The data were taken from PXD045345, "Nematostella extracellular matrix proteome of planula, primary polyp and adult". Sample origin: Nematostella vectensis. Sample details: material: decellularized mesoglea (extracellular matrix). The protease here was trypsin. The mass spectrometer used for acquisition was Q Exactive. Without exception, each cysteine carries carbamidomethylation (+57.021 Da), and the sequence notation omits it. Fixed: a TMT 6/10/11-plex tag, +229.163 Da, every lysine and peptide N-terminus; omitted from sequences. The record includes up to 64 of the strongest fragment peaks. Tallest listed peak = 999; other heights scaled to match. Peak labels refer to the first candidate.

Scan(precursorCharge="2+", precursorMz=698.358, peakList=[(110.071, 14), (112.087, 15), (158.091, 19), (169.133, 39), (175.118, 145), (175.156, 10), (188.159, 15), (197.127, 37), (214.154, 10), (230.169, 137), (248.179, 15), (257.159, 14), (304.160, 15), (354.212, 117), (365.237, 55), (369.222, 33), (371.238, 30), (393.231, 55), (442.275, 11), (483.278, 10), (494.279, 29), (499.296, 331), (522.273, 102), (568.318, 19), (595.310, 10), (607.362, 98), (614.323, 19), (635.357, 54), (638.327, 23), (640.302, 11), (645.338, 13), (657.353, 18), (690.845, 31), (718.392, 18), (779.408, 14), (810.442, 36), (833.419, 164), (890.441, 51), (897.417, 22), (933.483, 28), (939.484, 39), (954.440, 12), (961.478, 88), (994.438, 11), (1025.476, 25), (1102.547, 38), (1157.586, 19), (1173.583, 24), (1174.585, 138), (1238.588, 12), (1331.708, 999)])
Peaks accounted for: y1 +R = 175.118; y3 +PV = 371.238; y4 +A = 442.275; y5 +G = 499.296; y6 +D = 614.323; b1 +Y = 393.231; b2 +E = 522.273; b3 +I = 635.357; b5 +M[+15.9949]D = 897.417; b6 +G = 954.440; b7 +A = 1025.476; y1-NH3 = 158.091; y2-NH3 = 257.159; y3-NH3 = 354.212; y8-CH4SO = 810.442; y9-CH4SO = 939.484; b4-CH4SO = 718.392; b5-CH4SO = 833.419; b6-CH4SO = 890.441; b7-CH4SO = 961.478; a1 = 365.237; a2 = 494.279; a3 = 607.362; imm(R-NH3) = 112.087; intact tag = 230.169
Plausible peptides:
#1 YEIM[+15.9949]DGAPVR, almost certain, 99%
Formula: C58[13C]4H99N14[15N]O19S; Bonds covered: 8 of 9; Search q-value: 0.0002; Measured neutral mass: 1394.701 Da; Order taken from the database: P8-V9